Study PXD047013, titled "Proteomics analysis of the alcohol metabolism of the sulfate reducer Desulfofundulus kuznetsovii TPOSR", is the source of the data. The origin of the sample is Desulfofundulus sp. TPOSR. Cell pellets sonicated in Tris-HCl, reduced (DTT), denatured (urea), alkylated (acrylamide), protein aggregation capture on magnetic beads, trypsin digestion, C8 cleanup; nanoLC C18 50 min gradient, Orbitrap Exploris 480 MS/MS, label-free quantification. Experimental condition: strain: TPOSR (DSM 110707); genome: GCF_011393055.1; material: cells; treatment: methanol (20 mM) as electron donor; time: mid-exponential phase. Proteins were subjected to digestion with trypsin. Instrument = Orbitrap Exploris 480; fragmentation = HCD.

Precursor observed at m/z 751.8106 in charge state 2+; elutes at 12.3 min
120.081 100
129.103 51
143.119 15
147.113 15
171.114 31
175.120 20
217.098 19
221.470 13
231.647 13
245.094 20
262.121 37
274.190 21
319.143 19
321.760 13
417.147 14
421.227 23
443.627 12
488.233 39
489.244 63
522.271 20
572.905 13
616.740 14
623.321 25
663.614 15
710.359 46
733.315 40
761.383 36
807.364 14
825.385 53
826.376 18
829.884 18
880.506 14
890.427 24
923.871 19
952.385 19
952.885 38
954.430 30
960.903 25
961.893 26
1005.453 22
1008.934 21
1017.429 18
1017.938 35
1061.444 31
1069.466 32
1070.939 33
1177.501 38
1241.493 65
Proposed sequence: FNGDDEDSTTM(+15.99)VR [confident, 99%]
Modifications: oxidation on M11
Matched intensity: 48%
Bonds covered: 11 of 12
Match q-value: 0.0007
Specificity: one end was not made by the enzyme
Fragment ions:
y1 +R 175.12
y2 +V 274.19
y3 +M(+15.99) 421.23
y4 +T 522.27
y5 +T 623.32
y6 +S 710.36
y7 +D 825.39
y8 +E 954.43
y9 +D 1069.47
y11 +GD 1241.49
b2 +FN 262.12
b3 +G 319.14
y7-CH4SO 761.38
y8-CH4SO 890.43
y9-CH4SO 1005.45
y11-CH4SO 1177.50
b2-NH3 245.09
b4-NH3 417.15
imm(F) 120.08